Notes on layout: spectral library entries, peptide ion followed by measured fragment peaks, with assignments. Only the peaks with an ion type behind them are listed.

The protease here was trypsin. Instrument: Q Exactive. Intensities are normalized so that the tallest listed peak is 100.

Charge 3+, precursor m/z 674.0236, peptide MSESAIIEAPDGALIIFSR
102.0559 | 45 [imm E]
104.0535 | 39 [imm M]
120.0816 | 46 [imm F]
129.0661 | 25 [internal GA]
175.1196 | 47 [y1+]
185.0924 | 15 [internal PD-CO]
199.1802 | 27 [internal II-CO]
213.0875 | 44 [internal PD]
217.0828 | 18 [internal SE]
227.1759 | 24 [internal II]
270.1089 | 44 [internal PDG]
272.1613 | 16 [internal SAI]
341.1478 | 33 [internal APDG]
409.2211 | 54 [y3+]
454.2284 | 16 [internal PDGAL]
506.1927 | 22 [b5+]
522.3047 | 96 [y4+]
619.2754 | 19 [b6+]
635.3917 | 89 [y5+]
748.4731 | 62 [y6+]
876.5286 | 85 [y8+]
991.5634 | 35 [y9+]
1088.6055 | 100 [y10+]
Probability: 0.99

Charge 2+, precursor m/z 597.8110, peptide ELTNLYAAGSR
102.0541 | 7 [a1+]
129.0661 | 8 [internal AG]
136.0761 | 12 [imm Y]
158.0927 | 6 [y1-NH3+]
175.1191 | 14 [y1+]
198.0876 | 7 [internal TN-H2O]
200.1394 | 5 [internal NL-CO]
215.1391 | 62 [a2+]
216.0982 | 33 [internal TN]
225.1237 | 12 [b2-H2O+]
228.1346 | 5 [internal NL]
235.1083 | 5 [internal YA]
243.1341 | 14 [b2+]
245.1243 | 5 [y2-NH3+]
302.1461 | 9 [y3-NH3+]
319.1732 | 11 [y3+]
326.1710 | 15 [b3-H2O+]
329.1819 | 11 [internal LTN]
373.1827 | 9 [y4-NH3+]
390.2094 | 23 [y4+]
440.2157 | 5 [b4-H2O+]
444.2220 | 6 [y5-NH3+]
461.2469 | 57 [y5+]
553.2995 | 8 [b5-H2O+]
607.2849 | 7 [y6-NH3+]
624.3092 | 100 [y6+]
737.3953 | 37 [y7+]
834.4061 | 4 [y8-NH3+]
851.4364 | 33 [y8+]
935.4551 | 5 [y9-NH3+]
952.4846 | 46 [y9+]
Probability: 0.99

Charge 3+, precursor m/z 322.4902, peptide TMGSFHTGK
104.0536 | 45 [imm M]
110.0719 | 100 [imm H]
120.0811 | 100 [imm F]
129.1026 | 64 [y1-H2O+]
130.0866 | 29 [y1-NH3+]
147.1129 | 34 [y1+]
204.1352 | 21 [y2+]
205.1009 | 34 [a2+]
221.6249 | 9 [y4++]
239.1148 | 29 [internal HT]
257.1403 | 9 [internal FH-CO]
285.1353 | 26 [internal FH]
296.1353 | 10 [internal HTG]
305.1841 | 39 [y3+]
338.6751 | 4 [y6++]
386.1813 | 5 [internal FHT]
424.2314 | 29 [y4-H2O+]
442.2411 | 28 [y4+]
589.3177 | 4 [y5+]
733.3601 | 17 [y7+]
Probability: 0.99

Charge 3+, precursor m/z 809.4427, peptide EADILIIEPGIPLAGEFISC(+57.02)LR
120.0812 | 56 [imm F]
155.0813 | 46 [internal PG]
175.1197 | 51 [y1+]
183.1499 | 100 [internal IP-CO]
199.1808 | 85 [internal IL-CO]
211.1439 | 72 [internal IP]
227.1758 | 62 [internal IL]
243.1348 | 13 [internal IE]
288.2043 | 75 [y2+]
300.1566 | 16 [internal ADI]
316.1147 | 32 [b3+]
429.1968 | 13 [b4+]
535.2700 | 40 [y4+]
542.2817 | 51 [b5+]
655.3674 | 16 [b6+]
766.4277 | 17 [y21+++]
795.4152 | 19 [y6+]
981.4818 | 55 [y8+]
1052.5120 | 81 [y9+]
1165.6084 | 19 [y10+]
1262.6526 | 90 [y11+]
Probability: 0.98

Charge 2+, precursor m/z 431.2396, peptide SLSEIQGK
101.0710 | 4 [imm Q]
130.0864 | 4 [y1-NH3+]
147.1129 | 5 [y1+]
173.1291 | 100 [a2+]
186.0882 | 2 [internal QG]
186.1243 | 2 [y2-H2O+]
189.0874 | 5 [internal SE-CO]
201.1241 | 9 [b2+]
204.1349 | 12 [y2+]
217.0825 | 17 [internal SE]
242.1509 | 6 [internal IQ]
270.1463 | 2 [b3-H2O+]
312.1566 | 2 [internal LSE-H2O]
314.1829 | 9 [y3-H2O+]
315.1660 | 17 [y3-NH3+]
330.1668 | 7 [internal LSE]
332.1938 | 12 [y3+]
445.2789 | 10 [y4+]
458.2254 | 1 [internal SEIQ]
574.3213 | 2 [y5+]
661.3534 | 25 [y6+]
Probability: 0.99